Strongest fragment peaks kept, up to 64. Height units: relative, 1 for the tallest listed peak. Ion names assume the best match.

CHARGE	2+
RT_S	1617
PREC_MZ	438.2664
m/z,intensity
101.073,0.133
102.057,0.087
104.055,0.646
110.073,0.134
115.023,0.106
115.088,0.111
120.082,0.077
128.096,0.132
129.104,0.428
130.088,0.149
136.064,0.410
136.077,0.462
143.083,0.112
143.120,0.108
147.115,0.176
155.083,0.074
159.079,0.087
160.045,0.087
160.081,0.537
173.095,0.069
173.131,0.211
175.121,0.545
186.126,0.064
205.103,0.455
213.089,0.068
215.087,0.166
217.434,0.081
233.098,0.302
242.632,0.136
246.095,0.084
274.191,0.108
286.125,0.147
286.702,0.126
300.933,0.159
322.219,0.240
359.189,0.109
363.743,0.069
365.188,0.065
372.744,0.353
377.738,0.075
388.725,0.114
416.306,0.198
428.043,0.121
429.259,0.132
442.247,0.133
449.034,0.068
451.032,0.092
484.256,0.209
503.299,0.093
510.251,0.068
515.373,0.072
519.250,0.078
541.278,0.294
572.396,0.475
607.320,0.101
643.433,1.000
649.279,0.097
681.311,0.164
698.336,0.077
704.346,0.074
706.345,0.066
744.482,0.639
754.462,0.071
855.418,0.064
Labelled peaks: 104.055 is immonium M | 155.083 is int TA-H2O | 173.095 is int TA | 175.121 is y1 | 205.103 is a2 | 215.087 is b2-H2O | 233.098 is b2 | 286.125 is b3-H2O | 286.702 is y5^2 | 322.219 is y6^2 | 363.743 is y7-H2O^2 | 372.744 is y7^2 | 416.306 is y3 | 429.259 is p-H2O^2 | 515.373 is y4 | 572.396 is y5 | 643.433 is y6 | 744.482 is y7
Interpretation: MTAGVIKR (confident)
Elemental formula: C37H70N12O10S; Calculated monoisotopic mass: 874.5059 Da; Mass error: +14.1 ppm; Backbone bonds with an ion: 6 of 7; Order not shown by the fragments: I6-K7

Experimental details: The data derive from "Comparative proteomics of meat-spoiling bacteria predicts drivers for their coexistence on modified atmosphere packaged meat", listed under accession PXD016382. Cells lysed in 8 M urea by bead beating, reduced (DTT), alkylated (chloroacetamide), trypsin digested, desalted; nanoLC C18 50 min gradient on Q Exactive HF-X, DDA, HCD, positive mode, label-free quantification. The sample: material: bacterial cells; medium: meat simulation medium; time: exponential growth phase. The peptides come from proteins digested with trypsin. MS instrument: Q Exactive HF-X | fragmentation: HCD.